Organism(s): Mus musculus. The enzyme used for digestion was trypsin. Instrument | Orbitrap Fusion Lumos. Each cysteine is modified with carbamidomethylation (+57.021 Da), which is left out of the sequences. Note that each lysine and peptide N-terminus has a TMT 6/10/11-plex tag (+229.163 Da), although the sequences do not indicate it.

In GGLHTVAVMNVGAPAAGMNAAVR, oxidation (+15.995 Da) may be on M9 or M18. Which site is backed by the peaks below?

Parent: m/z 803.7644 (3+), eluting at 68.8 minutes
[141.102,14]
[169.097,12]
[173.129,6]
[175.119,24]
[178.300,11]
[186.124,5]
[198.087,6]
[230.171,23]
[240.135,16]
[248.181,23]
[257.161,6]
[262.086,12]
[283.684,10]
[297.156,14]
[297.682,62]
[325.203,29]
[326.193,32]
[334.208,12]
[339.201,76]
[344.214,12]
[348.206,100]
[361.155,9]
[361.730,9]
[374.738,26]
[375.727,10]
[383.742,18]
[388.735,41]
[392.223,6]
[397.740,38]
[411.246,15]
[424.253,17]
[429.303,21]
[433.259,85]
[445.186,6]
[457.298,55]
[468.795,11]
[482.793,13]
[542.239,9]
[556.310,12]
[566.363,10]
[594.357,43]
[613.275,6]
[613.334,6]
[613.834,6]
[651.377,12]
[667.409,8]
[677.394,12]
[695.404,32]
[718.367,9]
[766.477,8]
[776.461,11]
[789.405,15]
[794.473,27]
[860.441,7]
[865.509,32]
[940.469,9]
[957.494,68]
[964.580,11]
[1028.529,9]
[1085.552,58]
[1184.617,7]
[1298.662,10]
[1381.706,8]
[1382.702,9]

The peptide is GGLHTVAVM[Oxidation]NVGAPAAGMNAAVR, with the modification on M9. y8 at 789.405, y10 at 957.494 and y12 at 1085.552: consistent with M9, not with M18.

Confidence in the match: 0.99
Explained peaks: internal AP-CO = 141.102, internal AP = 169.097, y1 = 175.119, whole tag = 230.171, internal APA = 240.135, y2-NH3 = 257.161, internal M[Oxidation]N = 262.086, internal GAPA = 297.156, b4++ = 297.682, b5-H2O++ = 339.201, b2 = 344.214, b5++ = 348.206, internal VM[Oxidation]N = 361.155, b6-H2O++ = 388.735, b6++ = 397.740, b7-H2O++ = 424.253, a3 = 429.303, b7++ = 433.259, b3 = 457.298, b8++ = 482.793, internal PAAGMN = 542.239, b9++ = 556.310, a4 = 566.363, b4 = 594.357, b10++ = 613.334, b10++ 13C = 613.834, a5 = 667.409, b5-H2O = 677.394, b5 = 695.404, y7 = 718.367, a6 = 766.477, b6-H2O = 776.461, y8 = 789.405, b6 = 794.473, y9 = 860.441, b7 = 865.509, y10-NH3 = 940.469, y10 = 957.494, b8 = 964.580, y11 = 1028.529, y12 = 1085.552, y13 = 1184.617, y14 = 1298.662, y15-CH4SO = 1381.706, y15-CH4SO 13C = 1382.702